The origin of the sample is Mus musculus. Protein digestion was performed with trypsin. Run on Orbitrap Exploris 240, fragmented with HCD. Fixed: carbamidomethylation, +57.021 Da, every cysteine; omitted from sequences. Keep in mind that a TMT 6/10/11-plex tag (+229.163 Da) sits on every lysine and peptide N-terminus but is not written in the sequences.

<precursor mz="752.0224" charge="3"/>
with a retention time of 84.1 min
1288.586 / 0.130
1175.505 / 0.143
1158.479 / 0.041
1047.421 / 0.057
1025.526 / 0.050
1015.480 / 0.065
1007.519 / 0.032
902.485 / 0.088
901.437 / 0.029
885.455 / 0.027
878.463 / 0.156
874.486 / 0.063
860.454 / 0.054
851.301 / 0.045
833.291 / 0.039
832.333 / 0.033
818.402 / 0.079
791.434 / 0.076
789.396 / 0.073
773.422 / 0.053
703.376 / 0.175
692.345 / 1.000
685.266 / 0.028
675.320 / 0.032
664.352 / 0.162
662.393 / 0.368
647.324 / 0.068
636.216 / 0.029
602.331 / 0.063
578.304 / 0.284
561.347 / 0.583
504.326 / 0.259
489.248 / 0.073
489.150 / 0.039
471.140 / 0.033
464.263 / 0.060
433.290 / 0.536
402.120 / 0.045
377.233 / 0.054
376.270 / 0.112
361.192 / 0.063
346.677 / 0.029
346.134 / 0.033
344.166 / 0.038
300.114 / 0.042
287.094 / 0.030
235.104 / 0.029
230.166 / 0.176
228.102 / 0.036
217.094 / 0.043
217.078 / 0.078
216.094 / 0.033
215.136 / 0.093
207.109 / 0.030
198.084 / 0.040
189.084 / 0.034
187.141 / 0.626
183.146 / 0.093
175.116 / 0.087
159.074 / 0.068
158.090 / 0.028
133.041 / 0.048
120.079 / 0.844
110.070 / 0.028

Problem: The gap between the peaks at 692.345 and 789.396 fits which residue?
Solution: A residue mass of 97.053, that of proline (P), matches the observed gap of 97.051.

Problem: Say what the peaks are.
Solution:
y1 +R: 175.116
y2 +W: 361.192
y3 +Q: 489.248
y4 +I: 602.331
y5 +T: 703.376
y6 +D: 818.402
b1 +F: 377.233
b2 +S: 464.263
b3 +N: 578.304
b4 +N: 692.345
b5 +P: 789.396
b6 +I: 902.485
y1-NH3: 158.090
y2-NH3: 344.166
y7-CH4SO: 901.437
y8-CH4SO: 1015.480
y9-CH4SO: 1175.505
y10-CH4SO: 1288.586
b4-NH3: 675.320
b6-NH3: 885.455
a4: 664.352
a6: 874.486
imm F: 120.079
imm C(cam): 133.041
whole tag: 230.166

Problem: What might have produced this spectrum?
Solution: FSNNPILCNM(+15.99)DTIQWR
Confidence: 0.90

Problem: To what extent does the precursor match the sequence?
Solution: The calculated m/z equals 752.0364; accordingly, the error equals -18.6 ppm.